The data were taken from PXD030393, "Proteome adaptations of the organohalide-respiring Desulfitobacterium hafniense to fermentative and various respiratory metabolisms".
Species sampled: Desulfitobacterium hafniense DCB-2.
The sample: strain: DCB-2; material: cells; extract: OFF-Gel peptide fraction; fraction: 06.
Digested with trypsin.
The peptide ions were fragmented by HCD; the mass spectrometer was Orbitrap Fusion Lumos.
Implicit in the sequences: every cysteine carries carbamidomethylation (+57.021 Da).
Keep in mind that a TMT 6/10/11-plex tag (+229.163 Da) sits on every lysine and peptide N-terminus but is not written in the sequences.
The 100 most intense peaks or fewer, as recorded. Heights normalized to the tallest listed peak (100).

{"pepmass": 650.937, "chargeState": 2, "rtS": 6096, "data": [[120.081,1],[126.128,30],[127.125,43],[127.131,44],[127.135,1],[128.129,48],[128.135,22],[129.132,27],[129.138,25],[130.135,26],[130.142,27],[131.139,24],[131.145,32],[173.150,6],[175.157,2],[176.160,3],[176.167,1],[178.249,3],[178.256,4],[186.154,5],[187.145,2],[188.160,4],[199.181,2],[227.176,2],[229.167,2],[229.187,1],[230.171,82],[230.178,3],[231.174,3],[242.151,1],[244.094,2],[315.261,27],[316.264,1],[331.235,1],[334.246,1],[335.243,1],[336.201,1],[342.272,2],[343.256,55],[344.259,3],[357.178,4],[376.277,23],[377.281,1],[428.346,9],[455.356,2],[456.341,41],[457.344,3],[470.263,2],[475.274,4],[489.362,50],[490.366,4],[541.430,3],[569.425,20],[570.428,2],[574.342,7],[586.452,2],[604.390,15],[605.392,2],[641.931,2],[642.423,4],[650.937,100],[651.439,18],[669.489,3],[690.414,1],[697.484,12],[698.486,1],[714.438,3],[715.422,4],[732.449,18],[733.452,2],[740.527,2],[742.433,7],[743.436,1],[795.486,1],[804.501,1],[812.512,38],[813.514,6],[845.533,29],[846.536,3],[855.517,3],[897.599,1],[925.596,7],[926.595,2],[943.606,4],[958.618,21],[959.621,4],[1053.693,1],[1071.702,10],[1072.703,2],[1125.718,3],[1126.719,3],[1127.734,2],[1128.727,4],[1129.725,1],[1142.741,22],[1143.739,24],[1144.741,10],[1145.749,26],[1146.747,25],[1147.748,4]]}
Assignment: LILQDLK (near certain, 99%)
Mods: only the fixed ones
Explained intensity: 82%
Backbone bonds with an ion: 6 of 6
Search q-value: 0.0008
Organism: Desulfitobacterium hafniense
Measured neutral mass: 1299.859 Da
Residues the ladder does not order: none
Peak labels:
- prec(2+), 650.937
- tag ion, 230.171
- b1, 343.256
- y2, 489.362
- reporter, 128.129
- reporter, 127.131
- reporter, 127.125
- b2, 456.341
- b5, 812.512
- reporter, 131.145
- reporter, 126.128
- y5, 845.533
- a1, 315.261
- reporter, 130.142
- reporter, 129.132
- reporter, 130.135
- reporter, 129.138
- reporter, 131.139
- y1, 376.277
- reporter, 128.135
- y6, 958.618
- b3, 569.425
- y4, 732.449
- prec(2+) M+1, 651.439
- y3, 604.390
- b4, 697.484
- a2, 428.346
- b6, 925.596
- b5 M+1, 813.514
- prec-NH3(2+), 642.423
- y4-NH3, 715.422
- int(LQD), 357.178
- y2 M+1, 490.366
- y6 M+1, 959.621
- b2 M+1, 457.344
- y5 M+1, 846.536
- a3, 541.430
- a4, 669.489
- b1 M+1, 344.259
- tag ion M+1, 231.174
- y4-H2O, 714.438
- y4 M+1, 733.452
- int(IL-CO), 199.181
- prec-H2O(2+), 641.931
- int(ILQD), 470.263
- int(QD), 244.094
- y3 M+1, 605.392
- int(IL), 227.176
- b3 M+1, 570.428
- b6 M+1, 926.595
- y1 M+1, 377.281
- a6, 897.599
- b5-NH3, 795.486
- b4 M+1, 698.486
- a1 M+1, 316.264
- int(LQ), 242.151
- reporter, 127.135